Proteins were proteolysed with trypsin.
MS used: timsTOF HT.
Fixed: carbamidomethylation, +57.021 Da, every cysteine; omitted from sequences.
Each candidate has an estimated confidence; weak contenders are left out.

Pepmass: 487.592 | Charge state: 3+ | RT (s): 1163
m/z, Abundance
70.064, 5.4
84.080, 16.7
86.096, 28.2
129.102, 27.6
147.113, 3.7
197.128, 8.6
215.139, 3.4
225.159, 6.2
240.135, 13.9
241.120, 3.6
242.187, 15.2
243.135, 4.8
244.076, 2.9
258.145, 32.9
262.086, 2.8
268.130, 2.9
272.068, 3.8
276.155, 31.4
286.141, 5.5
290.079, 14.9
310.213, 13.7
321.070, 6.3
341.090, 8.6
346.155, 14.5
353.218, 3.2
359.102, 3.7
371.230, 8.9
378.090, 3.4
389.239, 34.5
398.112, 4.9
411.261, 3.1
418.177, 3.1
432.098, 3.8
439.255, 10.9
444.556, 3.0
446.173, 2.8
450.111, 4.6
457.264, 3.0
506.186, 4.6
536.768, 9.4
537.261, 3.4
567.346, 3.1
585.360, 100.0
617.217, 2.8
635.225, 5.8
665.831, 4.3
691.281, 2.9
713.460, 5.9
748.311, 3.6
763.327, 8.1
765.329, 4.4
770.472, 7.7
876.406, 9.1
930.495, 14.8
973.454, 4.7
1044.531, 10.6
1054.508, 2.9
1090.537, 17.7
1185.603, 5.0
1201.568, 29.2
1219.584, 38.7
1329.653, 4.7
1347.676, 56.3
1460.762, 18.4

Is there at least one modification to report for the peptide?
No modification to report.

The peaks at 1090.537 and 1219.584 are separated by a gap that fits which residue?
The residue mass of glutamate (E) is 129.043, which matches the gap of 129.047.

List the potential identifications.
* LKECCGKPVLEK, probability 99%

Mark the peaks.
585.360 -> y5, 1347.676 -> y11, 1219.584 -> y10, 389.239 -> y3, 258.145 -> y2-H2O, 276.155 -> y2, 1201.568 -> y10-H2O, 86.096 -> imm(L/I), 129.102 -> y1-H2O, 1460.762 -> precursor, 1090.537 -> y9, 84.080 -> imm(K-NH3), 242.187 -> b2, 290.079 -> internal EC, 930.495 -> y8, 346.155 -> b5++, 310.213 -> internal PVL, 439.255 -> internal PVLE, 536.768 -> b9++, 876.406 -> b7, 371.230 -> b3, 197.128 -> internal PV, 770.472 -> y7, 321.070 -> internal CC, 225.159 -> b2-NH3, 713.460 -> y6, 70.064 -> imm(P), 1185.603 -> b10, 243.135 -> internal LE, 1329.653 -> y11-H2O, 973.454 -> b8, 450.111 -> internal ECC, 506.186 -> internal CCGK, 665.831 -> y11-NH3++, 272.068 -> internal EC-H2O, 432.098 -> internal ECC-H2O, 147.113 -> y1, 748.311 -> b6, 537.261 -> y9-NH3++, 215.139 -> internal LE-CO, 378.090 -> internal CCG, 353.218 -> b3-H2O, 418.177 -> internal KEC, 567.346 -> y5-H2O, 1054.508 -> b9-H2O, 691.281 -> b5, 262.086 -> internal EC-CO

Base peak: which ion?
m/z: 585.360 | Ion: y5 | Description: the last 5 residues (PVLEK), charge 1+